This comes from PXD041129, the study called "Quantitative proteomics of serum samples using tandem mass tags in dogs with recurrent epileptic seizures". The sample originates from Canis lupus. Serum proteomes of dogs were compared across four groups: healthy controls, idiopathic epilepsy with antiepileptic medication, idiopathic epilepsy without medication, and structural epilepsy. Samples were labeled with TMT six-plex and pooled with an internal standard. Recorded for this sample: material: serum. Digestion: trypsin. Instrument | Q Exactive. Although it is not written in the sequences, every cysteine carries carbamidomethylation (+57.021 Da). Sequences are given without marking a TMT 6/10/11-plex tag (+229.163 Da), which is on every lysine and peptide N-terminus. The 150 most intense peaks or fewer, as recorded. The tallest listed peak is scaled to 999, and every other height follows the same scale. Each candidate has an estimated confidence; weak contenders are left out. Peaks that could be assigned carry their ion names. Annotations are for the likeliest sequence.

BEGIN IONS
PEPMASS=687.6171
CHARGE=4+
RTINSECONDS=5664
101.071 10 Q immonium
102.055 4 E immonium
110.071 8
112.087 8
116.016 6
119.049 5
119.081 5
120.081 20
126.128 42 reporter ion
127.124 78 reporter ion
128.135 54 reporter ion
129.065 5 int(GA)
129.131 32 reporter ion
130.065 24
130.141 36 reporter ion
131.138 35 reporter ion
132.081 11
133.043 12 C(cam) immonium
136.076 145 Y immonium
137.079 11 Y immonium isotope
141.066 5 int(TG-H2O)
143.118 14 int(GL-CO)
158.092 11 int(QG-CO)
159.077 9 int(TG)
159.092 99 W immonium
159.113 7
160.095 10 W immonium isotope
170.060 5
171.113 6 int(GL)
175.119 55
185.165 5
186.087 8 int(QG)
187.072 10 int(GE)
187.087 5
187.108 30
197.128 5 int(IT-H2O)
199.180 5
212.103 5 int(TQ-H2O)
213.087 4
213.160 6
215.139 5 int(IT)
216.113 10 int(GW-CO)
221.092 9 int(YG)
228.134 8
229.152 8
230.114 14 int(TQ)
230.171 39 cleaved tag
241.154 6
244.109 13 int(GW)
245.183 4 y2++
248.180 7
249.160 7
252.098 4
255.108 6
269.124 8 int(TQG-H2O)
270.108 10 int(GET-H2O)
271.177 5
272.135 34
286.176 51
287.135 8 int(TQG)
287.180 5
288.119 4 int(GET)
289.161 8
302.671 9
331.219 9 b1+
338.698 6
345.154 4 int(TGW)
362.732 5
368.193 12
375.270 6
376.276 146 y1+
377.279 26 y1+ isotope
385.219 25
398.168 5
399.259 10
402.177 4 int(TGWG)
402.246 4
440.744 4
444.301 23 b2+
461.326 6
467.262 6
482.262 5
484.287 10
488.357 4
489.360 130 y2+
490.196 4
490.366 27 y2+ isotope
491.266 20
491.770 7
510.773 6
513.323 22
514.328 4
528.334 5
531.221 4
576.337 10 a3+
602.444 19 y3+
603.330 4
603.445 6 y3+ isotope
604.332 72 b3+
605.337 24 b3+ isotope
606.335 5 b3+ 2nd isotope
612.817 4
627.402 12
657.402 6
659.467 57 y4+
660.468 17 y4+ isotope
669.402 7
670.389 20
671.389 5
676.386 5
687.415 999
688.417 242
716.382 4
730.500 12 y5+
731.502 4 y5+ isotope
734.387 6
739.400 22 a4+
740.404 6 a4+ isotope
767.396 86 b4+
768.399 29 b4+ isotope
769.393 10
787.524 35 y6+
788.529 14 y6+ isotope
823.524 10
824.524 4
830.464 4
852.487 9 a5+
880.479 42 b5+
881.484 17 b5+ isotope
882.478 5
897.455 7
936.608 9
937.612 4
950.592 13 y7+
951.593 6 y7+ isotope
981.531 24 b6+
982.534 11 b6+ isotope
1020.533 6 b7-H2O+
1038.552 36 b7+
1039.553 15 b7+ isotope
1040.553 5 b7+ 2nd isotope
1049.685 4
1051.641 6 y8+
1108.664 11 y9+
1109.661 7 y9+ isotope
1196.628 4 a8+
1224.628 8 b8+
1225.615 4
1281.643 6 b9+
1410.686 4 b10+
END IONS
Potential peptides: {"TLCYITGWGETQGTYGAGLLK": "99%"}
Mods: only the fixed ones | Elemental formula: C119[13C]8H197N27[15N]2O36S | Calculated monoisotopic mass: 2746.4406 Da | Error: -0.5 ppm | Share of listed intensity explained: 48% | Bond coverage: 19 of 20 | Source protein: Plasminogen (PLG, P80009) | Species: Canis lupus | Order not fixed by the main ion series: T11-Q12